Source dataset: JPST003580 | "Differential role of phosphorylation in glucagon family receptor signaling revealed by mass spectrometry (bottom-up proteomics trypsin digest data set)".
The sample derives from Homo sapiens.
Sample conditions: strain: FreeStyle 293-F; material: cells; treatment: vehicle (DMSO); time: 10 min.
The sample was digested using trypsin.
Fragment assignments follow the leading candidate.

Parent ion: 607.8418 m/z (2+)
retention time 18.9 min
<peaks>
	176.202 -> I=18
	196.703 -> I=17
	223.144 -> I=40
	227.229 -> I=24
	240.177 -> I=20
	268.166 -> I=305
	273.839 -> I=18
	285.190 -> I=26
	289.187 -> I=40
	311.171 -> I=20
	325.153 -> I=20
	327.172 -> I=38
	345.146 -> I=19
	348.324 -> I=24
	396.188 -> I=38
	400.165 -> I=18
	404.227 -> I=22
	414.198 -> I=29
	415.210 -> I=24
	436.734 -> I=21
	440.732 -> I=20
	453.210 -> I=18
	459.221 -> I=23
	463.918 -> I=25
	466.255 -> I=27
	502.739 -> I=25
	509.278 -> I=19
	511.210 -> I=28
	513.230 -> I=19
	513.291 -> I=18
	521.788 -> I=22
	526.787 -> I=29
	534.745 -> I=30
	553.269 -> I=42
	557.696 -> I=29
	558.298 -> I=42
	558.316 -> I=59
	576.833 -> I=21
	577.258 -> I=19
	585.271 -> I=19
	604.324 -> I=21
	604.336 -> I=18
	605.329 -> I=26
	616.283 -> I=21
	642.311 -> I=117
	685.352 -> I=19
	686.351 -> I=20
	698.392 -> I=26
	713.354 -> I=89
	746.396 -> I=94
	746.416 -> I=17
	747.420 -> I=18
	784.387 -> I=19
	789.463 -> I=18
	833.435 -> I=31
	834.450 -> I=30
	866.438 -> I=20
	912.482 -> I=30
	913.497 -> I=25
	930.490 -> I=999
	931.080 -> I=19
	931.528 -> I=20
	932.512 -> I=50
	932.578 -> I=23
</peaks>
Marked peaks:
  289.187 y3 +AAK
  604.336 y6 +SID
  746.396 y8 +AA
  833.435 y9 +S
  930.490 y10 +P
  285.190 b2 +[+57.0215]-VK
  698.392 b7
  912.482 y10-18
  268.166 b2-17
  414.198 int(PSAAS)
Peptide matches:
* [+57.0215]-VKPSAASIDAAK - 75%
* VK[+57.0215]PSAASIDAAK - 10%
These differ only in where the modification sits.
Species: Streptomyces avidinii | Measured neutral mass: 1213.669 Da